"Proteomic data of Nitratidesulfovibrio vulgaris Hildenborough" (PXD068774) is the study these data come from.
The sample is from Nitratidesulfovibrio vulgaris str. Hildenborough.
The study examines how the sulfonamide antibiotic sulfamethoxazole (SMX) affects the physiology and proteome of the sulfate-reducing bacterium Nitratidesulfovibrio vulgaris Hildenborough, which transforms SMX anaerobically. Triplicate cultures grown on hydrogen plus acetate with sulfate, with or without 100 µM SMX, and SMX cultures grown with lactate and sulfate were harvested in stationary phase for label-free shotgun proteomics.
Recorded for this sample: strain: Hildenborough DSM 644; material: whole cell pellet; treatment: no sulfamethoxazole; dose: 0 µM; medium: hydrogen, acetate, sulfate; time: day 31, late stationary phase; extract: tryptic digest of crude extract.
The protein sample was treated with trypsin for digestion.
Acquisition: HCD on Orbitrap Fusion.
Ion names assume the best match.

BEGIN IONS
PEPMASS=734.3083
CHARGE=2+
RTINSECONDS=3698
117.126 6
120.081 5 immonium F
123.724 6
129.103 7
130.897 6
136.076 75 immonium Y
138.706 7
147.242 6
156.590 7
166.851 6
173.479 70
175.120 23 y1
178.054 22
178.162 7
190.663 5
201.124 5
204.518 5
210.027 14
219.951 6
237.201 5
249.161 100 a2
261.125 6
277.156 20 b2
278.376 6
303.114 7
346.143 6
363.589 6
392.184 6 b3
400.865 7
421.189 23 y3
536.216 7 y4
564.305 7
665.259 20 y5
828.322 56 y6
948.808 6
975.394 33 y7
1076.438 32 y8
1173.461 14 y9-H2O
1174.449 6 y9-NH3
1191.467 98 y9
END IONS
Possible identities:
1) YIDTFYEDMDR (99%)
Modifications: none | Molecular formula: C65H90N14O23S | Theoretical neutral mass: 1466.6024 Da | Backbone bonds with an ion: 8 of 10 | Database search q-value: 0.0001 | Order taken from the database: Y1-I2, M9-D10